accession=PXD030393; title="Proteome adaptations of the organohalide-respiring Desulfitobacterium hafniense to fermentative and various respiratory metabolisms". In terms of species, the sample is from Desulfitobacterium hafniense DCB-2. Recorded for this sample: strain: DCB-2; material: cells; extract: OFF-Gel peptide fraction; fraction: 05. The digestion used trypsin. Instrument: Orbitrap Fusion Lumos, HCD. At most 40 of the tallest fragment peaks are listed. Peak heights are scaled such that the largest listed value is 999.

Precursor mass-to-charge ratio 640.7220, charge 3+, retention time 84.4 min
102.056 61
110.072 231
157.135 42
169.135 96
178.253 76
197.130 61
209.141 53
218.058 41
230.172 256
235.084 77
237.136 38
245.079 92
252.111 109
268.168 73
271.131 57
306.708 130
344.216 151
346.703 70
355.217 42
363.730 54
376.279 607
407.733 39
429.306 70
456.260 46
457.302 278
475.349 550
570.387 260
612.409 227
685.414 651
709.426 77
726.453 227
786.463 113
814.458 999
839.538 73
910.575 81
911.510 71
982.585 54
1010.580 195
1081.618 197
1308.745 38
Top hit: (+229.16)-NLIDEPVAINHVK(+229.16) - 0.99
Modified residues: a TMT 6/10/11-plex tag on the N-terminus and a TMT 6/10/11-plex tag on K13
Calculated mass: 1919.1246 Da
Intensity explained: 93%
Precursor neutral mass: 1919.144 Da
Annotation:
| m/z | ion |
|---|---|
| 814.458 | b5 |
| 685.414 | b4 |
| 376.279 | y1 |
| 475.349 | y2 |
| 457.302 | b2 |
| 570.387 | b3 |
| 230.172 | cleaved tag |
| 110.072 | imm. H |
| 726.453 | y4 |
| 612.409 | y3 |
| 1081.618 | b8 |
| 1010.580 | b7 |
| 344.216 | b1 |
| 306.708 | y3(2+) |
| 786.463 | a5 |
| 252.111 | int(NH) |
| 169.135 | int(PV-CO) |
| 245.079 | int(DE) |
| 910.575 | y6 |
| 709.426 | y4-NH3 |
| 268.168 | int(PVA) |
| 839.538 | y5 |
| 911.510 | b6 |
| 429.306 | a2 |
| 102.056 | imm. E |
| 197.130 | int(PV) |
| 982.585 | a7 |
| 363.730 | y4(2+) |
| 209.141 | int(HV-CO) |
| 355.217 | y4-NH3(2+) |
| 237.136 | int(HV) |
| 1308.745 | b10 |